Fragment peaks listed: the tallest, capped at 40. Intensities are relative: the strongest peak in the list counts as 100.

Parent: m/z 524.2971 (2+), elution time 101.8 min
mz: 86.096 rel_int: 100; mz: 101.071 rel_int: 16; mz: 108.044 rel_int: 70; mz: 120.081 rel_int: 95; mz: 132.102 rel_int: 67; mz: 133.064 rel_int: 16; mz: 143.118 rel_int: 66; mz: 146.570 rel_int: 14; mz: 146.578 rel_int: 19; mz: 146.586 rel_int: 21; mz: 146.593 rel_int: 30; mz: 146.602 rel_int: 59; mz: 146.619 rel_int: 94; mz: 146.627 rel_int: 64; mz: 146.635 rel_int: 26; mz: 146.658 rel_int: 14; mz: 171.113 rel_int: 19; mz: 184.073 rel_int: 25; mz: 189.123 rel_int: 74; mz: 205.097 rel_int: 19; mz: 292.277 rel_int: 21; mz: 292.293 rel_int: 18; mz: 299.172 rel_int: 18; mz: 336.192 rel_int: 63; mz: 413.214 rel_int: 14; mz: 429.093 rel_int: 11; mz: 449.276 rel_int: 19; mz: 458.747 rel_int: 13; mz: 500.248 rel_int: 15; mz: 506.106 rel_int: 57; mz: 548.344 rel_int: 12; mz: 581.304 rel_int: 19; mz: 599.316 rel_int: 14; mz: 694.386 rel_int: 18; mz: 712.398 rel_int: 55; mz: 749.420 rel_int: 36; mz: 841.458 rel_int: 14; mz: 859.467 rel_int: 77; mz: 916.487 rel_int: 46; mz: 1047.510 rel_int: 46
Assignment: GIQGGSVLFGL - confident
PTMs: none; Chemical formula: C48H78N12O14; Theoretical neutral mass: 1046.5760 Da; Precursor error: +3.4 ppm; Explained intensity: 59%; Bonds covered: 8 of 10; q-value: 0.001; Taxon: Homo sapiens; Measured neutral mass: 1046.580 Da
Peak assignments:
mz: 86.096 rel_int: 100 label: imm(L/I); mz: 101.071 rel_int: 16 label: imm(Q); mz: 108.044 rel_int: 70 label: none; mz: 120.081 rel_int: 95 label: imm(F); mz: 132.102 rel_int: 67 label: y1; mz: 133.064 rel_int: 16 label: none; mz: 143.118 rel_int: 66 label: a2; mz: 146.570 rel_int: 14 label: none; mz: 146.578 rel_int: 19 label: none; mz: 146.586 rel_int: 21 label: none; mz: 146.593 rel_int: 30 label: none; mz: 146.602 rel_int: 59 label: none; mz: 146.619 rel_int: 94 label: none; mz: 146.627 rel_int: 64 label: none; mz: 146.635 rel_int: 26 label: none; mz: 146.658 rel_int: 14 label: none; mz: 171.113 rel_int: 19 label: b2; mz: 184.073 rel_int: 25 label: none; mz: 189.123 rel_int: 74 label: y2; mz: 205.097 rel_int: 19 label: int(FG); mz: 292.277 rel_int: 21 label: none; mz: 292.293 rel_int: 18 label: none; mz: 299.172 rel_int: 18 label: b3; mz: 336.192 rel_int: 63 label: y3; mz: 413.214 rel_int: 14 label: b5; mz: 429.093 rel_int: 11 label: none; mz: 449.276 rel_int: 19 label: y4; mz: 458.747 rel_int: 13 label: none; mz: 500.248 rel_int: 15 label: b6; mz: 506.106 rel_int: 57 label: none; mz: 548.344 rel_int: 12 label: y5; mz: 581.304 rel_int: 19 label: b7-H2O; mz: 599.316 rel_int: 14 label: b7; mz: 694.386 rel_int: 18 label: b8-H2O; mz: 712.398 rel_int: 55 label: b8; mz: 749.420 rel_int: 36 label: y8; mz: 841.458 rel_int: 14 label: b9-H2O; mz: 859.467 rel_int: 77 label: b9; mz: 916.487 rel_int: 46 label: b10; mz: 1047.510 rel_int: 46 label: none

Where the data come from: The sample derives from Homo sapiens. Experimental condition: run type: fraction series; strain: SK-N-MC expressing HLA-A*02:01; material: cells; health: Ewing sarcoma; treatment: untreated; extract: HLA class I peptides (bb7.2 immunoprecipitation); fraction: 7. A protease was not used on the sample before the peptides were measured. Instrument for these spectra: Orbitrap Fusion.